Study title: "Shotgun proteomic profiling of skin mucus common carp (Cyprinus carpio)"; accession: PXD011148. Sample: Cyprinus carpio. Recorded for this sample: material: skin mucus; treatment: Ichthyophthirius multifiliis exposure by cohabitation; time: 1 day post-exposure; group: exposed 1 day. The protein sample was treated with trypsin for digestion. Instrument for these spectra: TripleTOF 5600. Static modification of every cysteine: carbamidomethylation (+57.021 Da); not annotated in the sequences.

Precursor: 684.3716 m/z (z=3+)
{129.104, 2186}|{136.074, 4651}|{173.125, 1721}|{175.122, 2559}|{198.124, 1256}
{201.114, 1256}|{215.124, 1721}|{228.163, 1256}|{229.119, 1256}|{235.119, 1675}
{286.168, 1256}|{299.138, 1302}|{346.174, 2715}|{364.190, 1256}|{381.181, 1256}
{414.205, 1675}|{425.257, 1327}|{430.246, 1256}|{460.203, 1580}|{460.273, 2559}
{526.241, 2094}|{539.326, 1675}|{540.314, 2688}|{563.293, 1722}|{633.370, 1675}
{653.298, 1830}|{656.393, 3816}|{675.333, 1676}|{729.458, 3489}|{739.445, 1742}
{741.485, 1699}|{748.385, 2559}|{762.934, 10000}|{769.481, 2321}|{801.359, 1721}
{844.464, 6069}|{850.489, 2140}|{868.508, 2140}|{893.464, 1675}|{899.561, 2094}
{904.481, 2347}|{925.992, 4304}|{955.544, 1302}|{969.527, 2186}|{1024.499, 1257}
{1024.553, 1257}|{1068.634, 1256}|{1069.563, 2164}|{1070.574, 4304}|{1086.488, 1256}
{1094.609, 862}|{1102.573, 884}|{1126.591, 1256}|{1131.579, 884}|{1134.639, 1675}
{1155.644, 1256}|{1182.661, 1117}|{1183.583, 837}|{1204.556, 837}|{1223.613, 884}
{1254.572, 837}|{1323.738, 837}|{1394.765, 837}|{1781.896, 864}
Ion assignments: {"175.12": "y1 +R", "1134.64": "y9", "762.93": "y12++ +PHR", "844.46": "y13++ +Y", "925.99": "y14++ +Y", "969.53": "y15++ +S", "364.19": "b3 +LSY", "381.18": "b6++ +YPH", "346.17": "b3-H2O", "136.07": "Imm-Y"}
Match: LSYYPHRLESFKEILR
How sure: very likely
PTMs: none; Mass error: -3.4 ppm; Share of listed intensity explained: 29%; Residues the ladder does not order: P5-H6, L8-L15